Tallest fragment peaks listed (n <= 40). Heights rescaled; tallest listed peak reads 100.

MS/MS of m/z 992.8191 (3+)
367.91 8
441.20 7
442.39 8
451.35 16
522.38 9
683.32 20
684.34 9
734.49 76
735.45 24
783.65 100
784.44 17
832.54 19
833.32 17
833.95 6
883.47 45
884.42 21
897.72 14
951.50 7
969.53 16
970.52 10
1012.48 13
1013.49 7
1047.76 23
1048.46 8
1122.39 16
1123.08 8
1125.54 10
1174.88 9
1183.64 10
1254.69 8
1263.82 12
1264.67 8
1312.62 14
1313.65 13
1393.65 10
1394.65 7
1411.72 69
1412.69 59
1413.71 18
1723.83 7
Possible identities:
1. LEGDLTGPSVDVEVPDVELEC[Methylthio]PDAK[TMTpro]: 0.99
Mods: methylthio (MMTS) blocking on C21 and a TMTpro tag on K25
Formula: C121[13C]7H207N27[15N]2O47S2
Precursor mass error: +1.3 ppm
Matched intensity: 80%
From protein: Neuroblast differentiation-associated protein AHNAK (AHNAK, Q09666)
Protein positions: 2142-2166
Taxon: Homo sapiens
Order not shown by the fragments: L1-T6, G7-V10, D11-V12, P15-E18, P22-D23
Matched peaks: y(4)^2 (367.91); y(5)^2 (442.39); y(1) (451.35); y(2) (522.38); y(4) (734.49); y(4) M+1 (735.45); y(11)^2 (783.65); y(5) (883.47); y(5) M+1 (884.42); y(13)^2 (897.72); b(10)-18 (951.50); b(10) (969.53); b(10) M+1 (970.52); y(6) (1012.48); y(6) M+1 (1013.49); b(20)^2 (1047.76); b(21)^2 (1122.39); y(7) (1125.54); y(19)^2 (1174.88); b(12) (1183.64); b(24)^2 (1263.82); b(13) (1312.62); b(13) M+1 (1313.65); b(14)-18 (1393.65); b(14)-18 M+1 (1394.65); b(14) (1411.72); b(14) M+1 (1412.69)

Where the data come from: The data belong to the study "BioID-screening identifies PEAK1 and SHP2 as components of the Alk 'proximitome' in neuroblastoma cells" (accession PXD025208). The sample originates from Homo sapiens. Experimental condition: strain: neuroblastoma cell line expressing inducible ALK-BirA*; material: cells; extract: streptavidin pull-down of biotinylated proteins. The proteins were cleaved with trypsin. The measurements used Orbitrap Fusion Lumos as the mass spectrometer and CID for fragmentation. Fragments were measured at unit resolution, so match them within 0.5 m/z.